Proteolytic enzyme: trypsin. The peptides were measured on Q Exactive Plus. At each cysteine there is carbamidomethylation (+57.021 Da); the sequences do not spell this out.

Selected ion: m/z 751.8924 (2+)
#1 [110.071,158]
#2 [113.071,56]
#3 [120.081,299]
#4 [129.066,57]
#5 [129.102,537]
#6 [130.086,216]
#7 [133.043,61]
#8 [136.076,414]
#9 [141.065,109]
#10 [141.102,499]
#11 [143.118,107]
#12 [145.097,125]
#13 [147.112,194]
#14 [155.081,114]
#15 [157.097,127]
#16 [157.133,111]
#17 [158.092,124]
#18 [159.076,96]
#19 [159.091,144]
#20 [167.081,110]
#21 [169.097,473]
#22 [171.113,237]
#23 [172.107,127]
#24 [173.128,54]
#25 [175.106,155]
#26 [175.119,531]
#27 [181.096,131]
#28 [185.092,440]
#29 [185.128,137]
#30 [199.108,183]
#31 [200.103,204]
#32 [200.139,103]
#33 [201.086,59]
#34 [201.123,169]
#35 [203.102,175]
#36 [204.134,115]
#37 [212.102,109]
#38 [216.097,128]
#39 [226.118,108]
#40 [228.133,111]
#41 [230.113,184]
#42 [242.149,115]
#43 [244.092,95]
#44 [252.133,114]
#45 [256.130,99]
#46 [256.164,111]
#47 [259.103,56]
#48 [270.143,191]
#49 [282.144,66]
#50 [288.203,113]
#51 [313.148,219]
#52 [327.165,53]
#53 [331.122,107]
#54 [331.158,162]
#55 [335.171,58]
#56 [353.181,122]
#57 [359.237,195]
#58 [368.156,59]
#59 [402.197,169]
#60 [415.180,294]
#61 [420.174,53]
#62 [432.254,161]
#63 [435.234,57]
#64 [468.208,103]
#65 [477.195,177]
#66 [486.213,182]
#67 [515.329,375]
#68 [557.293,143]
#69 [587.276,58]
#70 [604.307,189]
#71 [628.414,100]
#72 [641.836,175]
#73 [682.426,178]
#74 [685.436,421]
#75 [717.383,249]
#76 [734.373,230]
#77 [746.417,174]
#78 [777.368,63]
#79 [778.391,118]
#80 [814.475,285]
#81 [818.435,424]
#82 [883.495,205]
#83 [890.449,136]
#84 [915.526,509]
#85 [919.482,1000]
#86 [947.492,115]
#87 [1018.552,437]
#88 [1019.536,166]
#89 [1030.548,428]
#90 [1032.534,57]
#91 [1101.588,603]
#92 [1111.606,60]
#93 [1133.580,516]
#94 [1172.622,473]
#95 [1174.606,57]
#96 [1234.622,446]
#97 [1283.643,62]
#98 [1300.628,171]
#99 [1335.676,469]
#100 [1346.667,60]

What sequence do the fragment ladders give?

At charge 2+, a precursor m/z of 751.8924 gives a neutral mass of 1501.770 Da.

y series, read from the C-terminus, starting from water plus a proton (19.018):
y1 175.119: +156.101 = R
y2 288.203: +113.084 = L/I
y3 359.237: +71.034 = A
y? 515.329: +156.092 = a gap consistent with R, or G + V
y? 628.414: +113.085 = L/I
y? 685.436: +57.022 = G
y? 814.475: +129.039 = E
y? 915.526: +101.051 = T
y? 1030.548: +115.022 = D
y? 1101.588: +71.040 = A
y? 1172.622: +71.034 = A
Whole peptide (MH+) minus the last y ion: 330.16 = a stretch that the mass alone does not identify

b series | from N-terminus | start H+ (1.007):
b2 203.102: +202.095 = a gap consistent with A + M, or T + T
b3 331.158: +128.056 = Q
b4 402.197: +71.039 = A

Sequence with mass gaps: [202.095]QAADTEGL[156.092]ALR. Any L could be I.

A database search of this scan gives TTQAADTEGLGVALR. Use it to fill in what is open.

202.095 = TT (calculated 202.095)
156.092 = GV (calculated 156.090)
Calculated mass 1501.774 Da; observed 1501.770 Da.

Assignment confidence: 99%
Fragment annotation:
- y(1)-17, 158.092
- a(2), 175.106
- y(1), 175.119
- b(2)-18, 185.092
- b(2), 203.102
- internal GLG, 228.133
- y(2), 288.203
- b(3)-18, 313.148
- b(3), 331.158
- y(3), 359.237
- b(4), 402.197
- y(5), 515.329
- y(6), 628.414
- y(13)-18(2+), 641.836
- y(7), 685.436
- y(8), 814.475
- y(9), 915.526
- y(10), 1030.548
- y(11), 1101.588
- y(12), 1172.622
- y(13)-17, 1283.643